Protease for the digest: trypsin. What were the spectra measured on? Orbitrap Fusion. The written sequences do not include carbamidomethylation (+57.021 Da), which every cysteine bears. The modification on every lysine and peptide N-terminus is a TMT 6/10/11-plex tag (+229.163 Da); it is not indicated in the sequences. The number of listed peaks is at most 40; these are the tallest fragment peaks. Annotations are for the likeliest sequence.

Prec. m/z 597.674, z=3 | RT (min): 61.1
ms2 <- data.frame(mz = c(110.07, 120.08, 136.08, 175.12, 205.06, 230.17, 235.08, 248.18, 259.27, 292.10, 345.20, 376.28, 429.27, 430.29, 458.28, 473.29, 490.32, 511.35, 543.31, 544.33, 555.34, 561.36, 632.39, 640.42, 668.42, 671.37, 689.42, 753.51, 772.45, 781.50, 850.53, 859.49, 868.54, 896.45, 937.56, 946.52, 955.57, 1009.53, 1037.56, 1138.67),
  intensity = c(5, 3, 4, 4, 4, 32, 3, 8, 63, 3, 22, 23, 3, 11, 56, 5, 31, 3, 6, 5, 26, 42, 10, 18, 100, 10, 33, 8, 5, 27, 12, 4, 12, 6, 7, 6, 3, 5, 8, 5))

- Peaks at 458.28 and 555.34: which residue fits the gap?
  It works out to 97.06, which fits proline (P) (residue mass 97.05).

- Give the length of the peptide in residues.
  Residues: 13.

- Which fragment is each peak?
    376.28 y1
  490.32 y2
  561.36 y3
  632.39 y4
  689.42 y5
  345.20 b1
  458.28 b2
  555.34 b3
  668.42 b4
  781.50 b5
  868.54 b6
  955.57 b7
  473.29 y2-NH3
  544.33 y3-NH3
  772.45 y6-CH4SO
  859.49 y7-CH4SO
  946.52 y8-CH4SO
  850.53 b6-H2O
  937.56 b7-H2O
  430.29 a2
  640.42 a4
  753.51 a5
  205.06 internal M[Oxidation]G
  235.08 internal SM[Oxidation]
  292.10 internal SM[Oxidation]G
  230.17 whole tag

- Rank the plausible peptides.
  {"DIPLISSM[Oxidation]GAANK": "99%"}

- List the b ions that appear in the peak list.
  b1, b2, b3, b4, b5, b6 and b7.